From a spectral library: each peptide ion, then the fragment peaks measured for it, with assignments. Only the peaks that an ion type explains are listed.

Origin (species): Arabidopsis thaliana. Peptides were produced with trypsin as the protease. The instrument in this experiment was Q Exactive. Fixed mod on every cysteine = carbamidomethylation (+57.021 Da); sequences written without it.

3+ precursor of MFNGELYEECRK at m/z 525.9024
120.081: 9961 <imm(F)>, 129.102: 3051 <y1-H2O>, 130.086: 1834 <y1-NH3>, 136.076: 10000 <imm(Y)>, 147.113: 1864 <y1>
172.071: 908 <internal NG>, 251.122: 3910 <a2>, 262.119: 681 <internal FN>, 301.114: 1945 <internal NGE>, 463.246: 897 <y3>
592.285: 2137 <y4>, 721.332: 3215 <y5>, 884.389: 4843 <y6>, 997.478: 2332 <y7>, 1183.553: 207 <y9>
Reliability: high

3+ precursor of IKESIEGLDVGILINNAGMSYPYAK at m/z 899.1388
218.151: 1473 <y2>, 228.135: 167 <internal IN>, 229.093: 152 <internal NN>, 233.129: 1210 <internal YP-CO>, 261.124: 1272 <internal YP>
286.140: 392 <internal GLD>, 332.161: 1339 <internal PYA>, 342.178: 874 <b6-NH3^2>, 381.216: 656 <y3>, 385.209: 348 <internal GLDV>
478.266: 10000 <y4>, 641.327: 1404 <y5>, 728.362: 2010 <y6>, 757.404: 148 <b7>, 859.404: 388 <y7>
870.499: 561 <b8>, 916.423: 3831 <y8>, 985.525: 1725 <b9>, 987.456: 1546 <y9>, 1084.609: 643 <b10>
1101.502: 1300 <y10>, 1141.609: 3500 <b11>, 1198.514: 355 <y11-NH3>, 1215.543: 2245 <y11>, 1236.684: 160 <b12-H2O>
1254.700: 2708 <b12>, 1328.634: 882 <y12>, 1367.784: 850 <b13>
Reliability: high

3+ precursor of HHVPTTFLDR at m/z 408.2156
86.097: 10000 <imm(L/I)>, 110.072: 1996 <imm(H)>, 112.087: 223 <imm(R-NH3)>, 120.081: 6474 <imm(F)>, 158.092: 519 <y1-NH3>
175.119: 3318 <y1>, 273.118: 352 <y2-NH3>, 275.124: 2197 <b2>, 290.143: 386 <y2>, 356.183: 3027 <b3-H2O>
374.193: 2038 <b3>, 403.229: 1633 <y3>, 550.298: 1221 <y4>, 651.350: 523 <y5>
Reliability: high

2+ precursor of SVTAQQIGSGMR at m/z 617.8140
86.097: 5066 <imm(L/I)>, 101.071: 2288 <imm(Q)>, 112.087: 320 <imm(R-NH3)>, 145.097: 1648 <internal TA-CO>, 158.092: 708 <y1-NH3>
159.113: 10000 <a2>, 173.092: 1338 <internal TA>, 175.119: 3386 <y1>, 187.107: 3840 <b2>, 200.102: 553 <internal AQ>
201.124: 159 <internal VT>, 257.124: 1146 <internal QQ>, 258.145: 318 <internal IGS>, 270.145: 2166 <b3-H2O>, 288.154: 1138 <b3>
301.150: 624 <internal TAQ>, 341.181: 642 <b4-H2O>, 363.178: 332 <y3>, 429.713: 347 <y8-H2O^2>, 490.211: 312 <y5-NH3>
507.233: 5103 <y5>, 620.315: 3584 <y6>, 731.355: 628 <y7-NH3>, 748.378: 3734 <y7>, 859.413: 1153 <y8-NH3>
876.434: 2617 <y8>, 947.472: 2027 <y9>, 1048.514: 2979 <y10>
Reliability: high